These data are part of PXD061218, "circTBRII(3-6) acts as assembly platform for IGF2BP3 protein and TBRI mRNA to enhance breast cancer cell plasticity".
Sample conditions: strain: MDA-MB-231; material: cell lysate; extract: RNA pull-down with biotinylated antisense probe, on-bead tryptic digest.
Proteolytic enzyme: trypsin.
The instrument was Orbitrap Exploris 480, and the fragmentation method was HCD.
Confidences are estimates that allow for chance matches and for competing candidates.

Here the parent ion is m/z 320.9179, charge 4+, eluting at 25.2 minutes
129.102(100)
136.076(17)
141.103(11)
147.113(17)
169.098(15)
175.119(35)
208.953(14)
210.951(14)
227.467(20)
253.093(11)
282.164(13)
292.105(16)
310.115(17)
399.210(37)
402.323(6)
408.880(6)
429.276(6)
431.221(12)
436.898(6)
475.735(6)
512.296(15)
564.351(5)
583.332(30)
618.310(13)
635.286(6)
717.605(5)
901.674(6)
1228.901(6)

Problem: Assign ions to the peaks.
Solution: 175.12 = y1 | 399.21 = y3 | 512.30 = y4 | 583.33 = y5 | 227.47 = y6 3+ | 310.12 = b3 | 292.11 = b3-H2O | 141.10 = internal PA-CO | 169.10 = internal PA | 253.09 = internal DH | 136.08 = Imm-Y

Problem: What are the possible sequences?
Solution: GDHYKPAISHR
Confidence: 99%

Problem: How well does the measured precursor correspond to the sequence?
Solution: The deviation from the calculated m/z of 320.9178 is +0.3 ppm.

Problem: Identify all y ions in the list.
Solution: y1, y3, y4, y5 and y6.

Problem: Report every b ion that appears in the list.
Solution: b3.

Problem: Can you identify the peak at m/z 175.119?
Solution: The identity of the m/z 175.119 peak is y1: the last residue (R), charge 1+.